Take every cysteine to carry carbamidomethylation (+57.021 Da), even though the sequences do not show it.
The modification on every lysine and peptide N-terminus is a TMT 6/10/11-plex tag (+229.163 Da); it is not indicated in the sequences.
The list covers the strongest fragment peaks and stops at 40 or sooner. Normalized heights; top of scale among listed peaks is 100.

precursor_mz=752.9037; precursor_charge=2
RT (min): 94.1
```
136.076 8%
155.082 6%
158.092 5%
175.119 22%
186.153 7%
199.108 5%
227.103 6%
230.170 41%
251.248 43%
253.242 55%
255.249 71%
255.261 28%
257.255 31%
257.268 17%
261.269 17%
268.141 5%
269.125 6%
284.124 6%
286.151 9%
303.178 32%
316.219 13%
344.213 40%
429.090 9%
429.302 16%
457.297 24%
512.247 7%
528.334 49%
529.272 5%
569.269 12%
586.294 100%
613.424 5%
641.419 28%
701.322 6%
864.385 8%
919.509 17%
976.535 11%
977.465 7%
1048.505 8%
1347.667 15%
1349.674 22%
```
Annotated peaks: y1 +R = 175.119 | y2 +Q = 303.178 | y4 +PE = 529.272 | y5 +G = 586.294 | y6 +D = 701.322 | y7 +Y = 864.385 | y8 +I = 977.465 | y9 +A = 1048.505 | b1 +N = 344.213 | b2 +L = 457.297 | b3 +A = 528.334 | b4 +I = 641.419 | b6 +YD = 919.509 | b7 +G = 976.535 | y1-NH3 = 158.092 | y2-NH3 = 286.151 | y4-NH3 = 512.247 | y5-NH3 = 569.269 | a1 = 316.219 | a2 = 429.302 | a4 = 613.424 | internal GP = 155.082 | internal PE-CO = 199.108 | internal PE = 227.103 | internal GPE = 284.124 | imm. Y = 136.076 | tag ion = 230.170
Top hit: NLAIYDGPEQR
Confidence in the match: very strong
Runners-up: n/a
Modifications: only the fixed ones
Formula: C63[13C]4H106N17[15N]O21
Monoisotopic mass: 1503.7884 Da
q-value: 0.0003
Residues whose order the peaks leave open: P8-E9

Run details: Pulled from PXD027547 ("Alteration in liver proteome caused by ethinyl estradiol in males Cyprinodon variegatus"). Taxonomy: Cyprinodon variegatus. Liver proteins extracted in urea/thiourea/CHAPS by sonication, acetone precipitated, trypsin digested, TMT10-plex labelled, pooled, high-pH reversed-phase fractionated into 8 fractions; nanoLC (EASY-nLC) ESI-MS/MS on LTQ Orbitrap Elite. Sample conditions: run type: fraction series; material: liver; sex: male; TMT mix: 5 ethinyl estradiol 100 ng/L pools and 5 solvent control (DMSO) pools; time: 7 days exposure. The proteins had been digested by trypsin. The instrument in this experiment was LTQ Orbitrap Elite.